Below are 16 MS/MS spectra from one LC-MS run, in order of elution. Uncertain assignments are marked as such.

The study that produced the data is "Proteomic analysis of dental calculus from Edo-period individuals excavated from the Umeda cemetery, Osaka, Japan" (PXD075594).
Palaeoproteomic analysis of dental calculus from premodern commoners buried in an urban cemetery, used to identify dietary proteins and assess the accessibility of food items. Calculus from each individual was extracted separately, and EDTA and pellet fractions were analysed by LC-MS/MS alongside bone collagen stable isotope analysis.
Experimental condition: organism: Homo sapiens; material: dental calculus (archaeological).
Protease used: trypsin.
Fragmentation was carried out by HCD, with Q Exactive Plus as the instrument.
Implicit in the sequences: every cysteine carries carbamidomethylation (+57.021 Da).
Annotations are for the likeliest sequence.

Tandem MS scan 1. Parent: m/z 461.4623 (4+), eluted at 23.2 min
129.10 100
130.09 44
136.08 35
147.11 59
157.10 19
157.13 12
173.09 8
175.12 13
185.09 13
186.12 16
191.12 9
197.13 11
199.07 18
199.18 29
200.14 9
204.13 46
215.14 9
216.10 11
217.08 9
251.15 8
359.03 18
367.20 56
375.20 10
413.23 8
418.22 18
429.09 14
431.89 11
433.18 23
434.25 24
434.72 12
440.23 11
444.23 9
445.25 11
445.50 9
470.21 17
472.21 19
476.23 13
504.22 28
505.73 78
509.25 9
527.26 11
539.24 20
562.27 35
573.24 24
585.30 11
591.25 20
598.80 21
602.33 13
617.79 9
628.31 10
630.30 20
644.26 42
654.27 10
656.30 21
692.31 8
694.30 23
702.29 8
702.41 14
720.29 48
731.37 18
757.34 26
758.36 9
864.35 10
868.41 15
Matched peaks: y1 (147.11), y2 (204.13), y3 (367.20), y5 (539.24), y6 (654.27), y8^2+ (470.21), y9^2+ (505.73), y10^2+ (562.27), b3 (433.18), b4 (504.22), b5 (591.25), b6 (720.29), y1-H2O (129.10), y1-NH3 (130.09), y2-H2O (186.12), y11-H2O^2+ (617.79), b4-CH4SO (440.23), b5-CH4SO (527.26), b5-H2O (573.24), b6-CH4SO (656.30), b6-H2O (702.29), a4 (476.23), int. SE-H2O (199.07), int. SE (217.08), int. AERD (472.21), Imm-Y (136.08)
Top hit: M[Oxidation]RQ[Deamidated]ASEIAERDGDYGK - probable, 90%
Precursor mass error: -0.7 ppm
Matched intensity: 59%

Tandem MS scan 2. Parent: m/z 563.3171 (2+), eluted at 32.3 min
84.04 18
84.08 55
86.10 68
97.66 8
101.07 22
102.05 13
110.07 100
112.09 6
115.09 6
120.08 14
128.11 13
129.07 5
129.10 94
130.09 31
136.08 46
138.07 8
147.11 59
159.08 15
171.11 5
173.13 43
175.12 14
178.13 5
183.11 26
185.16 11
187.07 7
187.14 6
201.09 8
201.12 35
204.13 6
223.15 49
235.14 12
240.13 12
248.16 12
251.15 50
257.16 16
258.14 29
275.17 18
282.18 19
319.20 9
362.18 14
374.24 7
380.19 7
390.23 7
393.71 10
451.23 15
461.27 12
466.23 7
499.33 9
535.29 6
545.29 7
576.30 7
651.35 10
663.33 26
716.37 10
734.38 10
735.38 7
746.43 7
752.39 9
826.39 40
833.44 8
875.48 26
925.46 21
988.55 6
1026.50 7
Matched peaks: y1 (147.11), y2 (275.17), y3 (374.24), y7 (746.43), y8 (875.48), y9 (988.55), b2 (251.15), b3 (380.19), b4 (451.23), b6 (651.35), b7 (752.39), y1-H2O (129.10), y1-NH3 (130.09), y2-H2O (257.16), y2-NH3 (258.14), y5-NH3 (545.29), b3-H2O (362.18), b7-H2O (734.38), b8-H2O (833.44), a2 (223.15), int. IS-CO (173.13), int. IS-H2O (183.11), int. EA (201.09), int. IS (201.12), Imm-E-H2O (84.04), Imm-K-NH3 (84.08), Imm-L/I (86.10), Imm-Q (101.07), Imm-E (102.05), Imm-H (110.07)
Top hit: HLEAISTVQK - secure, 99%
Precursor mass error: +0.6 ppm
Matched intensity: 68%
Peptide ends: one end was not made by the enzyme

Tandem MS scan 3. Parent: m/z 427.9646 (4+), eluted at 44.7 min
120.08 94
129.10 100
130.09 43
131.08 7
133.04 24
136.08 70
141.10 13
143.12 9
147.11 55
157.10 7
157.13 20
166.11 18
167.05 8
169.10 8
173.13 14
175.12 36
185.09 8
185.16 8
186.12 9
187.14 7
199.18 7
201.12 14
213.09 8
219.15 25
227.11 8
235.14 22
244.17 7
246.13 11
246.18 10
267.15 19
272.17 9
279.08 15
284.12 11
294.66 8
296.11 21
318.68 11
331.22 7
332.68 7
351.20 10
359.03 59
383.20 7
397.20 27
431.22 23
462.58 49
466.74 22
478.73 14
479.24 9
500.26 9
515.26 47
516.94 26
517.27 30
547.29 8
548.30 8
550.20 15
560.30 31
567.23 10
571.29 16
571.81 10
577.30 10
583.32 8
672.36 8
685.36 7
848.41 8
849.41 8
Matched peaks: y1 (147.11), y2 (246.18), b5^2+ (332.68), b6^2+ (397.20), b7^2+ (478.73), y1-H2O (129.10), y1-NH3 (130.09), y4-NH3^2+ (246.13), Imm-F (120.08), Imm-Y (136.08)
Top hit: LREQHEYM[Oxidation]PDFVK with an M+1 precursor - outside chance, 25%

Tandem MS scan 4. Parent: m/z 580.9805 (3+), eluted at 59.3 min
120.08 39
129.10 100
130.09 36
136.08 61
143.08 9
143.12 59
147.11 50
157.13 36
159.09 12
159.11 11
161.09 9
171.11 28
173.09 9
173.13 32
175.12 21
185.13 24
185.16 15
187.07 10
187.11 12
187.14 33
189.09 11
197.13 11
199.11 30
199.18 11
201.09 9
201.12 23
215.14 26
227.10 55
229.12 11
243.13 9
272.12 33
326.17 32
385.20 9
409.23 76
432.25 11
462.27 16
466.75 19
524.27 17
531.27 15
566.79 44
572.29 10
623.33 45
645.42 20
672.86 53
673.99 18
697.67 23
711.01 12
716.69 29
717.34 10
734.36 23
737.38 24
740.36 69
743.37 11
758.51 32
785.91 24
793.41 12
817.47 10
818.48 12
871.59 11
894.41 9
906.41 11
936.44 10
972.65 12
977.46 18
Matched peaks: y1 (175.12), y8^2+ (409.23), y9^2+ (466.75), y10^2+ (531.27), y11^2+ (566.79), y12^2+ (623.33), y13^2+ (672.86), y14^2+ (737.38), y15^2+ (785.91), y15^3+ (524.27), b2 (171.11), a2 (143.12), int. VPE (326.17)
Top hit: AVPEVIAEN[Deamidated]GGTAVRTR - secure, 99%
Precursor mass error: +1.8 ppm
Matched intensity: 29%

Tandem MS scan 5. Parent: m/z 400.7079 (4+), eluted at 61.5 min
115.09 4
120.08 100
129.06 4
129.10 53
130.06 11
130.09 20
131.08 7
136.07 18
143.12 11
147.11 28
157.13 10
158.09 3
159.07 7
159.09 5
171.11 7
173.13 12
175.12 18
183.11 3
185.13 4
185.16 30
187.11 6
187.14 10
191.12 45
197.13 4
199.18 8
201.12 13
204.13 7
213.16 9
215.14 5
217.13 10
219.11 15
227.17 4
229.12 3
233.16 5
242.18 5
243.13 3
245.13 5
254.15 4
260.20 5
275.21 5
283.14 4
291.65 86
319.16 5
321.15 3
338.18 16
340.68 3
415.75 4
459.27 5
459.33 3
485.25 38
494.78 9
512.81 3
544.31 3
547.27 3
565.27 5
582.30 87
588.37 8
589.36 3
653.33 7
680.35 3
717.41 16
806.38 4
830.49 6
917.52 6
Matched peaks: y1 (147.11), y2 (204.13), y3 (319.16), y5 (547.27), b6 (680.35), b6^2+ (340.68), y1-H2O (129.10), y1-NH3 (130.09), y2-NH3 (187.11), Imm-W (159.09)
Top hit: RHIGTDWSVDIDGK with an M+1 precursor - uncertain, 40%

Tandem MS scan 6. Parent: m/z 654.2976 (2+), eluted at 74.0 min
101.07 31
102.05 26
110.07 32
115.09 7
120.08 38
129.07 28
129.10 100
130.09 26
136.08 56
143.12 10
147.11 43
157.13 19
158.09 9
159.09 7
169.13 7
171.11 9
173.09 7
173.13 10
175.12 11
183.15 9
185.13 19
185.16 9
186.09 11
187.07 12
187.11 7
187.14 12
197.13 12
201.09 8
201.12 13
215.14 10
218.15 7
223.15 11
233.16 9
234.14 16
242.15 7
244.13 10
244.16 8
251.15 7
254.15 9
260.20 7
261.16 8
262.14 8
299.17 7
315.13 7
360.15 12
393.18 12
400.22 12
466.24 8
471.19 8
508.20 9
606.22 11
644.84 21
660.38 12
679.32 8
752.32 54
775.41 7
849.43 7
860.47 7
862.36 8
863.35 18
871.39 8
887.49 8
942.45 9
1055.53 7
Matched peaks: y1 (147.11), y2 (262.14), y3 (393.18), y4 (508.20), y6 (752.32), b2 (129.07), b4 (315.13), y1-H2O (129.10), y1-NH3 (130.09), y2-H2O (244.13), y7-H2O (862.36), y7-NH3 (863.35), a2 (101.07), int. GLQ (299.17), int. PFD (360.15), int. PFDMD (606.22), Imm-F (120.08)
Top hit: GAQ[Deamidated]GLQPFDMDK - secure, 98%
Precursor mass error: -4.4 ppm
Matched intensity: 44%

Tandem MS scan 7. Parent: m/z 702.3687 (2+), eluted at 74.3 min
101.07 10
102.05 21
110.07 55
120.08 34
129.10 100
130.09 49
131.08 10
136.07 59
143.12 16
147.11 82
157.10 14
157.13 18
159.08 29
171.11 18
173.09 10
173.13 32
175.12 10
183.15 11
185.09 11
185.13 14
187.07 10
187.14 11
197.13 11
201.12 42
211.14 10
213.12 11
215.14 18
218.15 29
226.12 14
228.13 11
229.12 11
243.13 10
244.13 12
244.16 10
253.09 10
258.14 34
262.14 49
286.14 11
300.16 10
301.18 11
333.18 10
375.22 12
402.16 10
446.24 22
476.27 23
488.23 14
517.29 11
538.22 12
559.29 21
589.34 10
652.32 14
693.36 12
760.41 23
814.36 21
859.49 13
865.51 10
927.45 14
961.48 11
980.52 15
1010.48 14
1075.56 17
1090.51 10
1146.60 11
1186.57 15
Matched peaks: y1 (147.11), y2 (262.14), y3 (375.22), y4 (476.27), y7 (865.51), y8 (980.52), y9^2+ (559.29), y11^2+ (652.32), b2 (157.10), b3 (286.14), b5 (538.22), b7 (814.36), b8 (927.45), y1-NH3 (130.09), y2-H2O (244.13), b9-H2O (1010.48), a2 (129.10), a3 (258.14), int. GE-CO (159.08), int. GE (187.07), int. LT-CO (187.14), int. LT-H2O (197.13), int. LD-CO (201.12), int. LT (215.14), int. LD (229.12), int. HD (253.09), Imm-E (102.05), Imm-H (110.07), Imm-Y (136.07)
Top hit: VGEHDYLLTLDK with an M+1 precursor - secure, 99%
Matched intensity: 61%

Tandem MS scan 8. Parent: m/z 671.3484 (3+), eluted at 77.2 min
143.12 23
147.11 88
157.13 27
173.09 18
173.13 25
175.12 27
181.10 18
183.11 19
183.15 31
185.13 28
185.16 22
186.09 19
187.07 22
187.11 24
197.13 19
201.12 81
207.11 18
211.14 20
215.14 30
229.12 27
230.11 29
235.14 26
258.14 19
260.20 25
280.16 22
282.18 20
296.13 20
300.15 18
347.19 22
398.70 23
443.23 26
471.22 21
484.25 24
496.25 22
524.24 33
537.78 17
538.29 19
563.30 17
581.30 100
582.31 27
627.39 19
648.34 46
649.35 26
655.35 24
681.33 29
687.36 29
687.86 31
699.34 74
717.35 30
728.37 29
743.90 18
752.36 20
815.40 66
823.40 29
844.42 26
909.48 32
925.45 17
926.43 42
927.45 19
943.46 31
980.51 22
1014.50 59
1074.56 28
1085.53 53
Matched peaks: y1 (147.11), y2 (260.20), y9 (1074.56), y9^2+ (537.78), y12^2+ (687.36), y13^2+ (743.90), b2 (229.12), b5 (524.24), b7 (752.36), b8 (823.40), a2 (201.12), a5 (496.25), precursor-CH4SO^3+ (649.35), int. ALP (282.18), int. TGH (296.13), int. IDA (300.15), y9^2+ iso1 (538.29), y12^2+ iso1 (687.86)
Top hit: DLTGHIDALPEGREVM[Oxidation]LK with an M+2 precursor - favoured, 70%; DLTGHIDALP[Oxidation]EGREVMLK with an M+2 precursor - outside chance, 5%
The site of the modification is ambiguous.

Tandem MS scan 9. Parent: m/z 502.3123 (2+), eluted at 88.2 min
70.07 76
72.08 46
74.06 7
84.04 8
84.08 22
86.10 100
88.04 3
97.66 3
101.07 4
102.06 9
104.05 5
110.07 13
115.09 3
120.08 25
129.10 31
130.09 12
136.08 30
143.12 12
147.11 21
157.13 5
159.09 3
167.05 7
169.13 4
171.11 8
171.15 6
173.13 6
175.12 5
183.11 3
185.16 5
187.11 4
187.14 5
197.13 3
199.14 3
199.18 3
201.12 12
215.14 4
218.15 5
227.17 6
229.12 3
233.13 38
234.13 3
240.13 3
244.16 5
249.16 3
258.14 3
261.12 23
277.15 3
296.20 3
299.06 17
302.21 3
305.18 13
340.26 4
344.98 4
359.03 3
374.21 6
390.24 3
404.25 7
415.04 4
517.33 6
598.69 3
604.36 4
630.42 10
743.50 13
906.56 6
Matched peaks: y1 (147.11), y2 (218.15), y3 (305.18), y4 (404.25), y5 (517.33), y6 (630.42), y7 (743.50), y8 (906.56), b2 (261.12), b3 (374.21), y1-H2O (129.10), y1-NH3 (130.09), y2-NH3 (201.12), a2 (233.13), int. VS (187.11), int. IL-CO (199.18), int. IL (227.17), int. VSA-H2O (240.13), int. YI-CO (249.16), int. VSA (258.14), int. YI (277.15), int. ILL (340.26), int. YIL (390.24), Imm-P (70.07), Imm-V (72.08), Imm-K-NH3 (84.08), Imm-L/I (86.10), Imm-Y (136.08)
Top hit: PYILLVSAK - secure, 99%
Precursor mass error: -1.3 ppm
Matched intensity: 71%
Peptide ends: one end was not made by the enzyme

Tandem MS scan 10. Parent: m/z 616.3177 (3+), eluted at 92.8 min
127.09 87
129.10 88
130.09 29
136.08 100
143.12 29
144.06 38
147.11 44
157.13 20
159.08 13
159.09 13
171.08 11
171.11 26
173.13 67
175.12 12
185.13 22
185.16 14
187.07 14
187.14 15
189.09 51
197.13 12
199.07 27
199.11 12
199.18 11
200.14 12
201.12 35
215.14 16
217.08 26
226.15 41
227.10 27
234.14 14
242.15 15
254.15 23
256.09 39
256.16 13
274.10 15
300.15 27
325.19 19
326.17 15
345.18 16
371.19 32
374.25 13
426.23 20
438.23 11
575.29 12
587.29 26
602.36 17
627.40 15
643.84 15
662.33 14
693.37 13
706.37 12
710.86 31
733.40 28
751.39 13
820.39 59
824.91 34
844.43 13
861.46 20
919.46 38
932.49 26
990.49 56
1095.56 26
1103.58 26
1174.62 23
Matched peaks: y1 (147.11), y4 (438.23), y5 (575.29), y6 (662.33), y8 (820.39), y9 (919.46), y10 (990.49), y11 (1103.58), y12 (1174.62), b2 (217.08), b3 (274.10), y1-H2O (129.10), y1-NH3 (130.09), b2-H2O (199.07), b3-H2O (256.09), a2 (189.09), int. ALA (256.16), int. DAL (300.15), int. VGTS (345.18), int. DALA (371.19), Imm-Y (136.08)
Top hit: DTGVDALAIAVGTSHGAYK with an M+1 precursor - secure, 99%
Matched intensity: 44%

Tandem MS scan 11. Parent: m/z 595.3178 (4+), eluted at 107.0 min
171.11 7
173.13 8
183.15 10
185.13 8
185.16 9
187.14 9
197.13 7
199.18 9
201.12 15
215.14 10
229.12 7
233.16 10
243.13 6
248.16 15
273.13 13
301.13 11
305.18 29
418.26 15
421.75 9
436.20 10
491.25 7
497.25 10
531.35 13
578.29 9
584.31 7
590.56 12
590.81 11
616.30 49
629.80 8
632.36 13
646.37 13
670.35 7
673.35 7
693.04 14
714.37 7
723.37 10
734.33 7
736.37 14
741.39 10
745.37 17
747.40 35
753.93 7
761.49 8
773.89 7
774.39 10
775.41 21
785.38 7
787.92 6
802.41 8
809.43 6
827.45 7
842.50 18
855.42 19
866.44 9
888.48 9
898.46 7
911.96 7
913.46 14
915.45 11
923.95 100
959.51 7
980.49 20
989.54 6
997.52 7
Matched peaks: y2 (248.16), y3 (305.18), y4 (418.26), y5 (531.35), y6 (646.37), y7 (775.41), y9 (989.54), y13^2+ (753.93), y18^3+ (693.04), y19^3+ (747.40), b2 (301.13), b7^2+ (436.20), b12^2+ (745.37), b12^3+ (497.25), b14^2+ (866.44), b15^2+ (923.95), b15^3+ (616.30), b16^2+ (980.49), y4-NH3^2+ (201.12), b10-NH3^2+ (629.80), b12-H2O^2+ (736.37), a2 (273.13), precursor-H2O^4+ (590.56), precursor-NH3^4+ (590.81), int. LG (171.11), int. TI-CO (187.14), int. TI-H2O (197.13), int. TI (215.14), int. DI (229.12), int. LE (243.13)
Top hit: HYLERGDRFTITIEDILGTK with an M+1 precursor - secure, 99%
Matched intensity: 63%

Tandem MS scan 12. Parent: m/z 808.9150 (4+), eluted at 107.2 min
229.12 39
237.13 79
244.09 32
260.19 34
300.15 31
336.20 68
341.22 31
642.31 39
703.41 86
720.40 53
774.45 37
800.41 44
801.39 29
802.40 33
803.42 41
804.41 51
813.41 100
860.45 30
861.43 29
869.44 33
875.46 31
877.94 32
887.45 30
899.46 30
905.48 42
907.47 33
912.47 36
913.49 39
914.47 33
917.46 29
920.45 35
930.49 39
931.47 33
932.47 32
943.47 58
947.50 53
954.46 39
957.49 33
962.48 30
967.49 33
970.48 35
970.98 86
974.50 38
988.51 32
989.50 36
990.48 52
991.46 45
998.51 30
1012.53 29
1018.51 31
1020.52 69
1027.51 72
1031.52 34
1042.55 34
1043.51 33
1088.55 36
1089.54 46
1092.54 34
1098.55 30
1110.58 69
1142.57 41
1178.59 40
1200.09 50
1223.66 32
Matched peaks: y2 (260.19), y8 (912.47), y9 (1027.51), y14^2+ (813.41), y16^2+ (970.48), b2 (237.13), b3 (336.20), b7 (720.40), b11 (1178.59), b14^2+ (803.42), y14-H2O^2+ (804.41), y17-NH3^2+ (1018.51), b9-H2O (930.49), b9-NH3 (931.47), b18-NH3^2+ (1020.52)
Top hit: VHVVLN[Deamidated]GIDTELWQPRPTFDEAEHSVLK with an M+2 precursor - favoured, 80%; VHVVLNGIDTELWQ[Deamidated]PRPTFDEAEHSVLK with an M+2 precursor - outside chance, 5%

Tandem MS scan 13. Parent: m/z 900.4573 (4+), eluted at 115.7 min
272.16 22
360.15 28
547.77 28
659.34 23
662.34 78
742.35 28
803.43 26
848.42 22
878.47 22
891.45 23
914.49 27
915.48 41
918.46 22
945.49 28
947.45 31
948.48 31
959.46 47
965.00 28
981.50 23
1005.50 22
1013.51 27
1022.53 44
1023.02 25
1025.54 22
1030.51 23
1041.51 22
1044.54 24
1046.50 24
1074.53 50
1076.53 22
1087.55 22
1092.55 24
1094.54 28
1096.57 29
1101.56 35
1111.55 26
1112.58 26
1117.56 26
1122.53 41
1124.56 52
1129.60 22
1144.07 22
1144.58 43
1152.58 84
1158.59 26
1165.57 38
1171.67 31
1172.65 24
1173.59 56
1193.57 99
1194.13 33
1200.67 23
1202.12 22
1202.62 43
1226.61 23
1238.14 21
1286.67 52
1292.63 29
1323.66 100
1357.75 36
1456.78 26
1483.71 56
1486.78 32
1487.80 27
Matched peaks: y11 (1171.67), y12 (1357.75), y13 (1486.78), y16^2+ (914.49), y17^2+ (965.00), y21^2+ (1152.58), y22^2+ (1202.12), y30^3+ (1074.53), b9 (959.46), b10 (1122.53), b11 (1193.57), b12 (1292.63), y18-NH3^2+ (1013.51), y21-NH3^2+ (1144.07), b20-H2O^2+ (1046.50), a10 (1094.54), a11 (1165.57), y22^2+ iso1 (1202.62)
Top hit: FVQAARDNGYAVGGFNTNNLEWTQAILRAAEAK with an M+3 precursor - favoured, 75%; FVQAARDNGYAVGGFN[Deamidated]TNNLEWTQAILRAAEAK with an M+2 precursor - outside chance, 15%
The 1 Da shift has two readings: isotope or deamidation.

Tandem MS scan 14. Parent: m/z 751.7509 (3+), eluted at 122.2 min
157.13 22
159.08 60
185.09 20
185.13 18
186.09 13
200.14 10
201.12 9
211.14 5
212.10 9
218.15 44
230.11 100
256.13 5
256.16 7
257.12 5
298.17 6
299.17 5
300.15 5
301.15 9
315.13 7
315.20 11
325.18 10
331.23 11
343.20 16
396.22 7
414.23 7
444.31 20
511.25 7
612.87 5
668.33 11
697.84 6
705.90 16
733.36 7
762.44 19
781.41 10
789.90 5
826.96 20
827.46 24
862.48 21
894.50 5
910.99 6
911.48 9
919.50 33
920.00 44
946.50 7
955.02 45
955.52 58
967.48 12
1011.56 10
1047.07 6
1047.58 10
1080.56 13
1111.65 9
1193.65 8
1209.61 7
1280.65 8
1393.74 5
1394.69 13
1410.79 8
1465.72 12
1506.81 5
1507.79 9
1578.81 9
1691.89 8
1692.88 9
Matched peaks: y2 (218.15), y3 (331.23), y4 (444.31), y10 (1111.65), y11^2+ (612.87), y13 (1410.79), y13^2+ (705.90), y14^2+ (762.44), y15^2+ (826.96), y16^2+ (862.48), y17^2+ (919.50), y18^2+ (955.02), y19^2+ (1011.56), y20^2+ (1047.07), b2 (159.08), b3 (230.11), b4 (343.20), b5 (414.23), b14 (1393.74), b17 (1692.88), y2-H2O (200.14), y2-NH3 (201.12), y17-NH3^2+ (910.99), y18-NH3^2+ (946.50), b3-H2O (212.10), b4-H2O (325.18), b5-H2O (396.22), b6-NH3 (511.25), a4 (315.20), int. AL-CO (157.13), int. AL (185.13), int. AN (186.09), int. LP (211.14), int. AAL (256.16), int. ANA (257.12), int. LAN (299.17), int. ELG (300.15), int. NAE (315.13), int. PRDIAD (668.33), y15^2+ iso1 (827.46), y17-NH3^2+ iso1 (911.48), y17^2+ iso1 (920.00), y18^2+ iso1 (955.52), y20^2+ iso1 (1047.58)
Top hit: SAALANAELGELPRDIADLIAK with an M+2 precursor - secure, 99%
Matched intensity: 82%

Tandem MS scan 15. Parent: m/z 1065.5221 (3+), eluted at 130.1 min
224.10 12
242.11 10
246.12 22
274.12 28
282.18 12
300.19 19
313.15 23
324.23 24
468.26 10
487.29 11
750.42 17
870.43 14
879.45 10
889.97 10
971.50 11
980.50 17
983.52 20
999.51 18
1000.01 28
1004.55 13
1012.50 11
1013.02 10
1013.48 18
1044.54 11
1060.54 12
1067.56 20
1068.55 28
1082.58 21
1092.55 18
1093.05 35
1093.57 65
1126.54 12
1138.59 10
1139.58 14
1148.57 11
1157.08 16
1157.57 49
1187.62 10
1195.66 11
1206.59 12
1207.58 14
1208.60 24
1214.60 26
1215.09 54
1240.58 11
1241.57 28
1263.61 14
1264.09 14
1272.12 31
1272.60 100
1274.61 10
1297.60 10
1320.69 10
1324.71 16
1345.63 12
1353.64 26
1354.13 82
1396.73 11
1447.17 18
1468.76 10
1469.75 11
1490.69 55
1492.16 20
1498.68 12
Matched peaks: y8 (870.43), y9 (983.52), y10 (1082.58), y11 (1195.66), y12 (1324.71)
Top hit: VSAERDPENIDWANDGVEIVLEATGFFAK with an M+2 precursor - uncertain, 55%

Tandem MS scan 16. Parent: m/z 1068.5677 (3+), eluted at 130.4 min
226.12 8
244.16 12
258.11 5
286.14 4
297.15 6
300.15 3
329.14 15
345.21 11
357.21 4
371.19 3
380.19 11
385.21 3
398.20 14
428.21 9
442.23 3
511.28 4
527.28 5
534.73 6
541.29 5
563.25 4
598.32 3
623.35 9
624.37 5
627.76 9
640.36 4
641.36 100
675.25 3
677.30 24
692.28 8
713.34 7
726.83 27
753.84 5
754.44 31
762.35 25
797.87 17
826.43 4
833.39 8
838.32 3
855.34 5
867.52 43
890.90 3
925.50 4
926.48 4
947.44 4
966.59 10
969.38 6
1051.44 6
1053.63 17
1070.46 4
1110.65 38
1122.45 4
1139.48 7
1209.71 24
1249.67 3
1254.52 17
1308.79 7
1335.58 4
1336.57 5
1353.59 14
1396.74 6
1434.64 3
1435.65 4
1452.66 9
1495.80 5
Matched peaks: y2 (244.16), y3 (345.21), y7 (641.36), y8 (754.44), y9 (867.52), y10 (966.59), y11 (1053.63), y12 (1110.65), y13 (1209.71), y14 (1308.79), b5 (563.25), b6 (692.28), b11 (1254.52), b12 (1353.59), b13 (1452.66), y6-NH3 (527.28), y7-H2O (623.35), b4-CH4SO (385.21), b6-NH3 (675.25), b7-NH3 (838.32), b9-NH3 (1051.44), b12-H2O (1335.58), b12-NH3 (1336.57), b13-H2O (1434.64), int. PGA (226.12), int. AAD (258.11), int. VAD (286.14), int. PGAA (297.15), int. ADL (300.15), int. AAAD (329.14), int. GSVL (357.21), int. AADL (371.19), int. PGAAT (398.20), b13-H2O iso1 (1435.65)
Top hit: TLM[Oxidation]SNEYNVADVVAAADLVVGSVLIPGAATPK with an M+2 precursor - secure, 99%
Matched intensity: 66%